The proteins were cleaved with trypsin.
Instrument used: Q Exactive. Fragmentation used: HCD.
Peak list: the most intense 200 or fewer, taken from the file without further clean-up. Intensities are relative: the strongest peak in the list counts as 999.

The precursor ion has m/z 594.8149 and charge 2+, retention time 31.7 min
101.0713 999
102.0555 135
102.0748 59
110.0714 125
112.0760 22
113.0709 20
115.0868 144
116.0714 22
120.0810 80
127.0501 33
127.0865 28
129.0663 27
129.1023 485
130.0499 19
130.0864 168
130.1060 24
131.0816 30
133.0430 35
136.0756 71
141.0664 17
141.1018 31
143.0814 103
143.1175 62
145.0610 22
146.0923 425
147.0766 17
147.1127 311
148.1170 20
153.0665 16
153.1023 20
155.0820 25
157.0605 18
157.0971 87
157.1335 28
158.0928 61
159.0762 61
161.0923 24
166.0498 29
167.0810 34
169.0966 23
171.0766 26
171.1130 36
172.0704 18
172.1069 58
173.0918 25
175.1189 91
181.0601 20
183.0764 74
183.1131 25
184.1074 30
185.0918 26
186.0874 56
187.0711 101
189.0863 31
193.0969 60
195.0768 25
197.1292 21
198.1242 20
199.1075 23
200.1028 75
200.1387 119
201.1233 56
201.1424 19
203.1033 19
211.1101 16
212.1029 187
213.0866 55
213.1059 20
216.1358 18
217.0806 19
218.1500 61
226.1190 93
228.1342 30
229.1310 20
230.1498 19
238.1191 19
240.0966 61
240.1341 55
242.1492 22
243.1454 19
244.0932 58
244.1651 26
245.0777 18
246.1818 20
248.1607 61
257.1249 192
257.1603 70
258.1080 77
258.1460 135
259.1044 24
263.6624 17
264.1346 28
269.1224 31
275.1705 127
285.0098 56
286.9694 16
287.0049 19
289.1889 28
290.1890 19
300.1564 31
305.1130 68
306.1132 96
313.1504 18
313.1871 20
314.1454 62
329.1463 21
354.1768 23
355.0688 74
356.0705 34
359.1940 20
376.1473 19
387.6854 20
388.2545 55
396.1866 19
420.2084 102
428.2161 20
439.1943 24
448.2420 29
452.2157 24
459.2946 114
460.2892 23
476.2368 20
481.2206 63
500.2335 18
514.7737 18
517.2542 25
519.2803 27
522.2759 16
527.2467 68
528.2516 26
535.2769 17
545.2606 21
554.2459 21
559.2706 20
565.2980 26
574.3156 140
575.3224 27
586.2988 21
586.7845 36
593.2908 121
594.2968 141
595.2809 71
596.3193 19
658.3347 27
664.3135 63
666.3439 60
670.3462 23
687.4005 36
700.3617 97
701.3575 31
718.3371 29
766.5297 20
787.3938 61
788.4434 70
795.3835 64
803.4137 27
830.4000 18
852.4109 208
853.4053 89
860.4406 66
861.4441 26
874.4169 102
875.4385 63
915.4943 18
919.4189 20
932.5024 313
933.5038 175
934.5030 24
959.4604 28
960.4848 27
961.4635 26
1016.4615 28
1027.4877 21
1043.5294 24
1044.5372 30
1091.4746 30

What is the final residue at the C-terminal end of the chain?
Lysine, symbol K.

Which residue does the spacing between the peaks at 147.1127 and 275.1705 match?
A difference of 128.0578 is observed; it matches glutamine (Q), residue mass 128.0586.

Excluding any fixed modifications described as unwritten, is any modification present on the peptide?
Yes, it carries carbamidomethylation on the N-terminus.

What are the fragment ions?
101.0713	a1
102.0748	a1 13C
129.0663	b1
129.1023	y1-H2O
130.0864	y1-NH3
130.1060	y1-H2O 13C
147.1127	y1
148.1170	y1 13C
229.1310	a2
240.0966	b2-NH3
257.1249	b2
257.1603	y2-H2O
258.1460	y2-NH3
275.1705	y2
300.1564	int. IDA
313.1871	int. AIQ
314.1454	b3
359.1940	int. GSTI
388.2545	y3
428.2161	int. DAIQ
459.2946	y4
522.2759	y10-NH3 2+
574.3156	y5
575.3224	y5 13C
586.2988	precursor-NH3 2+
687.4005	y6
788.4434	y7
932.5024	y9
933.5038	y9 13C
934.5030	y9 13C2
1043.5294	y10-NH3
1044.5372	y10-NH3 13C

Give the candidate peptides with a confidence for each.
[+57.0215]-AQGSTIDAIQK, probability 90%

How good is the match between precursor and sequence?
The theoretical value, m/z 594.8146, yields a relative error of +0.5 ppm.

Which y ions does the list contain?
y1, y2, y3, y4, y5, y6, y7 and y9.

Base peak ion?
It is a1 at m/z 101.0713: the first residue (A), charge 1+, minus CO.